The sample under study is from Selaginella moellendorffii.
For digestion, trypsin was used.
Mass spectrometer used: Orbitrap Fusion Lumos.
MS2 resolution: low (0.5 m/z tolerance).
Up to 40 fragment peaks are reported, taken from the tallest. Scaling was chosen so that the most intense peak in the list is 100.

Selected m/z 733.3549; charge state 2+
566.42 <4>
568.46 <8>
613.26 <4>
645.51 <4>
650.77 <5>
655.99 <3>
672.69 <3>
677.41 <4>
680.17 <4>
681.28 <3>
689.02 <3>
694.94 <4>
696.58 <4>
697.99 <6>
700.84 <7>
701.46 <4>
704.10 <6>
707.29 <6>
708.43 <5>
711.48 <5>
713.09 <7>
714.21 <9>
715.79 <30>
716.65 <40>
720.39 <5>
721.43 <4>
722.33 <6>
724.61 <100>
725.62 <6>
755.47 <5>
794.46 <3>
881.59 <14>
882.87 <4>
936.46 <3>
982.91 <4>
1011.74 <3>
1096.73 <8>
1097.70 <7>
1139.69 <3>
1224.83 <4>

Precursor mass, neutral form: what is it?
The expression (m/z − 1.00728) × 2 evaluates to 1464.695 Da.

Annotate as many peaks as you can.
  566.42 y_5
  794.46 y_7 +NN
  881.59 y_8 +S
  1096.73 y_10 +NT
  1224.83 y_11 +Q
  568.46 b_5-NH3
  1139.69 b_11-NH3
  724.61 precursor-H2O++
  1097.70 y_10 iso1

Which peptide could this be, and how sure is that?
QLQNTSNNQGAYK
P(correct): 0.99

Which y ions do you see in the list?
y5, y7, y8, y10 and y11.